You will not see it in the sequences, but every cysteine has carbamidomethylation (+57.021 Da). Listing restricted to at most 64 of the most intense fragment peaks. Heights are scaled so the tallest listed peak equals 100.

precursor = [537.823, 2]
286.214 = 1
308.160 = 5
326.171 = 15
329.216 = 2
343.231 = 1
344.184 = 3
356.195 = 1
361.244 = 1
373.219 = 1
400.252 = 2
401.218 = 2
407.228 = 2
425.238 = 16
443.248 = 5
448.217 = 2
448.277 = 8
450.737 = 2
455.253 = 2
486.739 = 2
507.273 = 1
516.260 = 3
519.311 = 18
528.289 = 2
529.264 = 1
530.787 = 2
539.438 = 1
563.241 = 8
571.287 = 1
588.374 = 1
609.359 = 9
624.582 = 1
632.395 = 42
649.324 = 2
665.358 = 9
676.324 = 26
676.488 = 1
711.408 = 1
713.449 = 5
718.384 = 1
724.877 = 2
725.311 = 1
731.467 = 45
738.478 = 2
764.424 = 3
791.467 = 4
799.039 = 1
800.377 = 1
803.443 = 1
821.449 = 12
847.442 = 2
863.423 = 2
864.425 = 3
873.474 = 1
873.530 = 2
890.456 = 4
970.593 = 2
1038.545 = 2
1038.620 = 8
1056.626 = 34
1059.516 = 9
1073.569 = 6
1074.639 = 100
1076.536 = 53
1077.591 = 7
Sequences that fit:
1. EK(+86.04)VLATVTK: highly likely, 90%
Formula: C48H87N11O16
Matched intensity: 52%
Organism: Mus musculus
Measured neutral mass: 1073.631 Da
Order not fixed by the main ion series: E1-K2, T6-K9
Labelled peaks: 448.277 -> y4, 519.311 -> y5, 632.395 -> y6, 731.467 -> y7, 344.184 -> b2, 443.248 -> b3, 329.216 -> y3-H2O, 713.449 -> y7-H2O, 326.171 -> b2-H2O, 425.238 -> b3-H2O, 609.359 -> b5-H2O, 356.195 -> b6-NH3^2, 1074.639 -> precursor

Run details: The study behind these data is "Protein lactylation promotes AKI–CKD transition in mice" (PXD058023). Organism(s): Mus musculus. The study asks whether protein lactylation drives the transition from acute kidney injury to chronic kidney disease in mice. Severe and moderate ischemic AKI models (35 or 25 min bilateral renal ischemia) were compared, and the lactylome of kidney tissue was profiled over time after injury. Recorded for this sample: material: kidney. Proteins were proteolysed with trypsin. MS used: timsTOF Pro. Charge deconvolution was applied to those fragments whose charge was readable.